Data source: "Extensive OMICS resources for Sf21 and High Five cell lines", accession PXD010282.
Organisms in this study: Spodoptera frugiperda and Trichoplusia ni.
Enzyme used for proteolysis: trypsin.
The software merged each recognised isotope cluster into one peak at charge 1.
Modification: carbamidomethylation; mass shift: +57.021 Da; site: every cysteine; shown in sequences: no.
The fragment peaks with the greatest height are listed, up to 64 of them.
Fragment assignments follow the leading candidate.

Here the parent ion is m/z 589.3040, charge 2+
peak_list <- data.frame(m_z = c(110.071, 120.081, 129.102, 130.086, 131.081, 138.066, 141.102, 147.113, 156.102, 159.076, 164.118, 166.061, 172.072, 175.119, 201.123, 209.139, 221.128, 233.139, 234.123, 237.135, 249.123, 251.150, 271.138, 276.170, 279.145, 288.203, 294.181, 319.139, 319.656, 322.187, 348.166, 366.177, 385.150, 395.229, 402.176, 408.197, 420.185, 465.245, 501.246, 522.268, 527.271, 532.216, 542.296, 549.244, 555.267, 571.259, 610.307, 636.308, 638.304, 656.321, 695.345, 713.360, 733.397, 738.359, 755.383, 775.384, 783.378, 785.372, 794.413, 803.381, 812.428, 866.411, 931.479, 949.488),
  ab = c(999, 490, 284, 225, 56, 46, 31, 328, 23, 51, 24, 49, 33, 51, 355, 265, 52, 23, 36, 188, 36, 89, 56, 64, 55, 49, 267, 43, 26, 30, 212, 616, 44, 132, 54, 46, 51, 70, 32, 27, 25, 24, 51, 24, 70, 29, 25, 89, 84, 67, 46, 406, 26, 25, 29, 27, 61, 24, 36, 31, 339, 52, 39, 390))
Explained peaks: 147.11 y1 +K; 294.18 y2 +F; 395.23 y3 +T; 542.30 y4 +F; 713.36 y6 +GN; 812.43 y7 +V; 949.49 y8 +H; 366.18 b3 +DIH; 465.25 b4 +V; 522.27 b5 +G; 636.31 b6 +N; 783.38 b7 +F; 129.10 y1-H2O; 130.09 y1-NH3; 276.17 y2-H2O; 695.35 y6-H2O; 794.41 y7-H2O; 931.48 y8-H2O; 348.17 b3-H2O; 866.41 b8-H2O; 201.12 a2; 755.38 a7; 172.07 int(GN); 209.14 int(HV-CO); 221.13 int(FT-CO); 237.14 int(HV); 249.12 int(FT); 251.15 int(IH); 271.14 int(VGN); 319.14 int(GNF); 408.20 int(HVGN); 420.19 int(GNFT); 110.07 imm(H); 120.08 imm(F)
Sequence: DIHVGNFTFK (almost certain)
Chemical formula: C55H80N14O15 | Theoretical neutral mass: 1176.5928 Da | Error: +0.6 ppm | Share of listed intensity explained: 85% | Backbone bonds with an ion: 8 of 9 | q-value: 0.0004 | Neutral mass: 1176.593 Da | Order taken from the database: D1-I2